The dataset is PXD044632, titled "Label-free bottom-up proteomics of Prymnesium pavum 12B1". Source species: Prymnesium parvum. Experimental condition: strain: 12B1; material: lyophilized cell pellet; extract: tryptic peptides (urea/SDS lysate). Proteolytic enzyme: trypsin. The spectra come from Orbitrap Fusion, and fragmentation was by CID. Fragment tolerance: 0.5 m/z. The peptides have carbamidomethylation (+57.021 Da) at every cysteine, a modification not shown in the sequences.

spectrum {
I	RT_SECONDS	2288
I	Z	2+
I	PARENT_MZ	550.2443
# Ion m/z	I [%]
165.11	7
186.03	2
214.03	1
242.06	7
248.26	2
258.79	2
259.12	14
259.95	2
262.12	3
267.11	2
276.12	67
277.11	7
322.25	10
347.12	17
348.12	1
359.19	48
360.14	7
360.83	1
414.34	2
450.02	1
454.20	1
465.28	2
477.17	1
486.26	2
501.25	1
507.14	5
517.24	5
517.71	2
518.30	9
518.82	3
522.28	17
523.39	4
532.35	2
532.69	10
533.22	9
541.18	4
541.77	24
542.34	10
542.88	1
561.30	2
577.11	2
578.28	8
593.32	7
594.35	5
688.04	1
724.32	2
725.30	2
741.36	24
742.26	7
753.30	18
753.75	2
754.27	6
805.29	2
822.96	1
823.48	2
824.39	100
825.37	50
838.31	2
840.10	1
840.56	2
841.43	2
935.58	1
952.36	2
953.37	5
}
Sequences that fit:
* FQACAYPDK	99%
Mods: only the fixed ones
Molecular formula: C49H70N12O15S
Error: -5.8 ppm
Protein: DUF6815 domain-containing protein (AB1Y20_023403, A0AB34JDR4)
Taxon: Prymnesium parvum
Order taken from the database: F1-Q2
Annotation:
y(2) 262.12
y(3) 359.19
y(4) 522.28
y(5) 593.32
y(6) 753.30
y(7) 824.39
b(2) 276.12
b(3) 347.12
b(4) 507.14
b(5) 578.28
b(6) 741.36
b(7) 838.31
b(8) 953.37
b(2)-17 259.12
prec-18(2+) 541.18
y(3)+i 360.14
y(4)+i 523.39
b(6)+i 742.26
y(7)+i 825.37